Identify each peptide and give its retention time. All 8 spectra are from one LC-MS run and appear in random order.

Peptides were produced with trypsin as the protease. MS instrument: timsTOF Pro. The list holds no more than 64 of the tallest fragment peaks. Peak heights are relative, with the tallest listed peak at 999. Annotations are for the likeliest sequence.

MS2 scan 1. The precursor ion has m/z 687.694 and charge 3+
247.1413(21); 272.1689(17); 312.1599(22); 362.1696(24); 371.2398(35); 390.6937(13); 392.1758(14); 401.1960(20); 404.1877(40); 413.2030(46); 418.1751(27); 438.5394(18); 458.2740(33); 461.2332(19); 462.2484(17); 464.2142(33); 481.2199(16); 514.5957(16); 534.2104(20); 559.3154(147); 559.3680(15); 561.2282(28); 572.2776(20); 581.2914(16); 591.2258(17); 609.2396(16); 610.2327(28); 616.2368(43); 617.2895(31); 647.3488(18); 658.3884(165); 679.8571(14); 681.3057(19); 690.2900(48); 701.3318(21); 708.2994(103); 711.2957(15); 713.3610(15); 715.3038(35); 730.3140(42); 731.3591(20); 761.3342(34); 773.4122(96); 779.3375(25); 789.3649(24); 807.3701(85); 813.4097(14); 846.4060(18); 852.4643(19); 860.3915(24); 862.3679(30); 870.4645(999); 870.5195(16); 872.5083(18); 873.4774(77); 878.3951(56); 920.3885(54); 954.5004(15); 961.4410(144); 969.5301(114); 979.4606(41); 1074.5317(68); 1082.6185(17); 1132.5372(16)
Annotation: 272.1689 is y2, 371.2398 is y3, 458.2740 is y4, 559.3154 is y5, 658.3884 is y6, 773.4122 is y7, 870.4645 is y8, 969.5301 is y9, 1082.6185 is y10, 247.1413 is b2, 461.2332 is b4, 708.2994 is b6, 807.3701 is b7, 878.3951 is b8, 979.4606 is b9, 852.4643 is y8-H2O, 690.2900 is b6-H2O, 789.3649 is b7-H2O, 860.3915 is b8-H2O, 961.4410 is b9-H2O, 1074.5317 is b10-H2O, 362.1696 is int(FVD), 413.2030 is int(PDVT), 418.1751 is int(SC[Carbamidomethyl]VA)
Candidate peptides:
  VFVDSC[Carbamidomethyl]VATIVPDVTSVPR | 95%
RT (min): 81.0

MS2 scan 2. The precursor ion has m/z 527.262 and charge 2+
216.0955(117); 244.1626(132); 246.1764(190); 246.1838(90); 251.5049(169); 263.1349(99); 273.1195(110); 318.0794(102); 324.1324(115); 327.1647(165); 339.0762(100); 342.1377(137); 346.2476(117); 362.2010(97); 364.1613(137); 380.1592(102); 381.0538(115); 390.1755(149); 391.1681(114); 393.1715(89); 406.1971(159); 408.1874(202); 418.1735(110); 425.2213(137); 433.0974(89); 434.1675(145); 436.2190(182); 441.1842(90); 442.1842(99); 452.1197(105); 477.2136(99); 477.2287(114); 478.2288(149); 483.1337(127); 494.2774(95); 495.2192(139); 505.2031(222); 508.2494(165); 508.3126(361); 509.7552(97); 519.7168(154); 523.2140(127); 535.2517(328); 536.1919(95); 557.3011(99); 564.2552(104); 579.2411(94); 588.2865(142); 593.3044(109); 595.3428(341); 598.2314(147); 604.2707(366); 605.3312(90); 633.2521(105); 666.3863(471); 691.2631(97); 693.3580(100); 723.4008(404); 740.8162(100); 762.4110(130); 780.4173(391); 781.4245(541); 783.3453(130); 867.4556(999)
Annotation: 246.1838 is y2, 508.3126 is y4, 595.3428 is y5, 666.3863 is y6, 723.4008 is y7, 362.2010 is y7 2+, 780.4173 is y8, 867.4556 is y9, 762.4110 is y8-H2O, 425.2213 is y9-H2O 2+, 691.2631 is b8-H2O, 216.0955 is int(GAS), 273.1195 is int(SGGA)
Candidate peptides:
  GESGGASYVVK | 99%
RT (min): 12.9

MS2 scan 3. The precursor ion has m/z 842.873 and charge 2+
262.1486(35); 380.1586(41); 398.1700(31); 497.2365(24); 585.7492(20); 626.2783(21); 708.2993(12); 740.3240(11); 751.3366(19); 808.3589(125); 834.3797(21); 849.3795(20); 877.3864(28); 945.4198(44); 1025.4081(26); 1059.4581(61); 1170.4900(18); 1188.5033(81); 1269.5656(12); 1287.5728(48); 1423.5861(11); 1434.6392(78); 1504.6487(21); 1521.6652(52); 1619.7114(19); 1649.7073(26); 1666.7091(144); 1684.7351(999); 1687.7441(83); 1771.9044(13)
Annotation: 262.1486 is y2, 751.3366 is y6, 808.3589 is y7, 945.4198 is y8, 1059.4581 is y9, 1188.5033 is y10, 1287.5728 is y11, 1434.6392 is y12, 1521.6652 is y13, 398.1700 is b3, 497.2365 is b4, 626.2783 is b5, 740.3240 is b6, 877.3864 is b7, 1423.5861 is b12, 1170.4900 is y10-H2O, 585.7492 is y10-H2O 2+, 1269.5656 is y11-H2O, 1504.6487 is y13-NH3, 380.1586 is b3-H2O, 1684.7351 is p
Candidate peptides:
  YSFVENHGC[Carbamidomethyl]LTDSR | 99%
RT (min): 34.6

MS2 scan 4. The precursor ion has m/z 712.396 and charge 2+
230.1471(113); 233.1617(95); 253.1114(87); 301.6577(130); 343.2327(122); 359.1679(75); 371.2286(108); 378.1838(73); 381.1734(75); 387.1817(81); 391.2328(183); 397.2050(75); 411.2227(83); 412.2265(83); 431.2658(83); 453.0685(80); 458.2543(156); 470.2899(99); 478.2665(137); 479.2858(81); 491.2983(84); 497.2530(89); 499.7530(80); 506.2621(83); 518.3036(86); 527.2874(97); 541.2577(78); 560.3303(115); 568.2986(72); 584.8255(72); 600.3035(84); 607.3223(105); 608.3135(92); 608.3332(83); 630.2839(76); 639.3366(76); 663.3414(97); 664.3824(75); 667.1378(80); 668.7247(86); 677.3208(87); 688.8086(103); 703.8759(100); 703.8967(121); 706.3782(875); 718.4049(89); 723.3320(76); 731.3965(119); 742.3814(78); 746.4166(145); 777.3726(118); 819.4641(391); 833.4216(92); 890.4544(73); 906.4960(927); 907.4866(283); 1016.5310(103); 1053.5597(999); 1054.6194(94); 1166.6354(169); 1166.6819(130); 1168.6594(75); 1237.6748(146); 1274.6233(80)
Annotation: 391.2328 is y3, 478.2665 is y4, 607.3223 is y5, 706.3782 is y6, 819.4641 is y7, 906.4960 is y8, 1053.5597 is y9, 527.2874 is y9 2+, 1166.6354 is y10, 1237.6748 is y11, 371.2286 is b4, 518.3036 is b5, 718.4049 is b7, 230.1471 is a3, 343.2327 is a4, 703.8759 is p-NH3 2+
Candidate peptides:
  VSALFSIVESMLK | 99%
RT (min): 98.2

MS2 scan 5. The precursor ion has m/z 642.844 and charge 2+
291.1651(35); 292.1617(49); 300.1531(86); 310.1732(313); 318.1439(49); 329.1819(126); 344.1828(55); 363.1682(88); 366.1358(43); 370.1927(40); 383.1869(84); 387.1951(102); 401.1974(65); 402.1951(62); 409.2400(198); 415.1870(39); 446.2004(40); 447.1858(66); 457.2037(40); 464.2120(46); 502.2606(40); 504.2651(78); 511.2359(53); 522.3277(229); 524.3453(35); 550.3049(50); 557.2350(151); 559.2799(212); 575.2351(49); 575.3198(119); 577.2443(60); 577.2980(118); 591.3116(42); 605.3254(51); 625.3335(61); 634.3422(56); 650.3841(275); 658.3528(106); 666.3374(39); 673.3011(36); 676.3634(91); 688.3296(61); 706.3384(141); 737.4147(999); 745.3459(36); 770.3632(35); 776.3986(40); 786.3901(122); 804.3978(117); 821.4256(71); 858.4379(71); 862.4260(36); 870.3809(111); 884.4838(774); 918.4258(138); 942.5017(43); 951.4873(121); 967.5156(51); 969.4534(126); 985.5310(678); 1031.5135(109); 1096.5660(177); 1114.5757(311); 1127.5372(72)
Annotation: 310.1732 is y2, 409.2400 is y3, 522.3277 is y4, 650.3841 is y5, 737.4147 is y6, 884.4838 is y7, 985.5310 is y8, 1114.5757 is y9, 300.1531 is b3, 401.1974 is b4, 292.1617 is y2-H2O, 967.5156 is y8-H2O, 1096.5660 is y9-H2O, 605.3254 is y10-H2O 2+, 383.1869 is b4-H2O, 745.3459 is b7-H2O, 858.4379 is b8-H2O, 329.1819 is int(SQL), 464.2120 is int(TFSQ)
Candidate peptides:
  GLETFSQLVYK | 99%
RT (min): 67.7

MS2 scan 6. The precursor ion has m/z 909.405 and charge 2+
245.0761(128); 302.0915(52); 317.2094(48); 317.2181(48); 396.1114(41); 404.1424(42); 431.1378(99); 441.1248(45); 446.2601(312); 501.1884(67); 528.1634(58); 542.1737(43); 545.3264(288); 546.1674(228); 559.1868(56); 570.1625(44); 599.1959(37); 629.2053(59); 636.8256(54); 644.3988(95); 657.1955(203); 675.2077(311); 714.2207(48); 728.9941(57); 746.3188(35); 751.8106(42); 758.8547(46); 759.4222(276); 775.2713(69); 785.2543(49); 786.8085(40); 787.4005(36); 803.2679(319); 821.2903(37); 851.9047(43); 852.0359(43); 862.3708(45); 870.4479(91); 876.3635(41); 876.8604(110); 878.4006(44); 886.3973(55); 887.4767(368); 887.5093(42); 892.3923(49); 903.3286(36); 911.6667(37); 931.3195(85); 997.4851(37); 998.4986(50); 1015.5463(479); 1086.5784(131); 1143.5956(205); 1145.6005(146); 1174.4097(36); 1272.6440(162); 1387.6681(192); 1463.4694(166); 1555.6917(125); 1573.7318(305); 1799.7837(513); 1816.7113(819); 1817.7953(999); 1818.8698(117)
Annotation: 317.2181 is y3, 446.2601 is y4, 545.3264 is y5, 644.3988 is y6, 759.4222 is y7, 887.4767 is y8, 1015.5463 is y9, 1086.5784 is y10, 1143.5956 is y11, 1272.6440 is y12, 636.8256 is y12 2+, 1387.6681 is y13, 758.8547 is y14 2+, 1573.7318 is y15, 245.0761 is b2, 431.1378 is b4, 546.1674 is b5, 675.2077 is b6, 803.2679 is b8, 931.3195 is b9, 1174.4097 is b11, 870.4479 is y8-NH3, 998.4986 is y9-NH3, 528.1634 is b5-H2O, 657.1955 is b6-H2O, 714.2207 is b7-H2O, 785.2543 is b8-H2O, 775.2713 is a8, 903.3286 is a9, 1817.7953 is p
Candidate peptides:
  DEGEDEGAQQDVVEAVK | 99%
RT (min): 42.1

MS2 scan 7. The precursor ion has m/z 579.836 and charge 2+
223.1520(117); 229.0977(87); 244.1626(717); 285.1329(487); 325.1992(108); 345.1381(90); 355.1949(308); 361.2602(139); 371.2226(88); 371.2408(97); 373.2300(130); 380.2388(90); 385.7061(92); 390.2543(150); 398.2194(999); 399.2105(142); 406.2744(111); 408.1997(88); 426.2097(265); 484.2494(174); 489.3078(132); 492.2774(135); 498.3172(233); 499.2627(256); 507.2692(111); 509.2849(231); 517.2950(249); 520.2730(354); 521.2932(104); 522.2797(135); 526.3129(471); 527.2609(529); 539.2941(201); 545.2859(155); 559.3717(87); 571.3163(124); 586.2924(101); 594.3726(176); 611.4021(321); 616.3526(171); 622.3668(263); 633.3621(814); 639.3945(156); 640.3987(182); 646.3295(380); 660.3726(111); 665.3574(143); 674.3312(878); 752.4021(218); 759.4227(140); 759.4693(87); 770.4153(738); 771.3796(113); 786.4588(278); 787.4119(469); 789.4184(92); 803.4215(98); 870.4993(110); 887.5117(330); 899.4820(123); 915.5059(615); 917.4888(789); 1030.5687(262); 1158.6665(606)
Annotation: 244.1626 is y2, 520.2730 is y4, 633.3621 is y5, 770.4153 is y6, 385.7061 is y6 2+, 917.4888 is y7, 1030.5687 is y8, 526.3129 is b4, 639.3945 is b5, 786.4588 is b6, 915.5059 is b7, 355.1949 is y3-H2O, 752.4021 is y6-H2O, 899.4820 is y7-H2O, 507.2692 is y8-NH3 2+, 371.2408 is b3-H2O, 509.2849 is b4-NH3, 622.3668 is b5-NH3, 361.2602 is a3, 498.3172 is a4, 611.4021 is a5, 887.5117 is a7, 571.3163 is p-NH3 2+, 1158.6665 is p, 285.1329 is int(FH), 398.2194 is int(LFH), 527.2609 is int(HLFE), 545.2859 is int(FHLF)
Candidate peptides:
  KLFHLFEPK | 99%
RT (min): 37.9

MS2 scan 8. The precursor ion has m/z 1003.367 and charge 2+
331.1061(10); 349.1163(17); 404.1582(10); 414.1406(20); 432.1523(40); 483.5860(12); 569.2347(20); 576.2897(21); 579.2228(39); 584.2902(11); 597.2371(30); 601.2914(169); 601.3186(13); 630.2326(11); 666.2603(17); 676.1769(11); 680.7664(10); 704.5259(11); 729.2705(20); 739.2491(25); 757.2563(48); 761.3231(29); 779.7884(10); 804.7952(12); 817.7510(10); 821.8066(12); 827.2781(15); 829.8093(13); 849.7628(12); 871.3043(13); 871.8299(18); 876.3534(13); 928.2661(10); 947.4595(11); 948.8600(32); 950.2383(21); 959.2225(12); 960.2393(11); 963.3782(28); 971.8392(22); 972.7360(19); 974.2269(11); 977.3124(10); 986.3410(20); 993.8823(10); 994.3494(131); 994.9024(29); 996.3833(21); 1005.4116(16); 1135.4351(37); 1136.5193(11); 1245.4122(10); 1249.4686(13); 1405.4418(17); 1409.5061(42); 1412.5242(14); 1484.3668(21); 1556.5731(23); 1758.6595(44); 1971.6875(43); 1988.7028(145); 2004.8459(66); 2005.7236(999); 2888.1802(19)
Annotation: 601.2914 is y5, 761.3231 is y6, 876.3534 is y7, 963.3782 is y8, 1135.4351 is y10, 1249.4686 is y11, 1409.5061 is y12, 1556.5731 is y13, 1758.6595 is y15, 349.1163 is b3, 597.2371 is b5, 757.2563 is b6, 871.3043 is b7, 1245.4122 is b11, 1405.4418 is b12, 331.1061 is b3-H2O, 432.1523 is b4-H2O, 579.2228 is b5-H2O, 739.2491 is b6-H2O, 569.2347 is a5, 729.2705 is a6, 994.3494 is p-H2O 2+, 2005.7236 is p
Candidate peptides:
  SC[Carbamidomethyl]TTFC[Carbamidomethyl]NGDSDC[Carbamidomethyl]PNNEK | 99%
RT (min): 17.5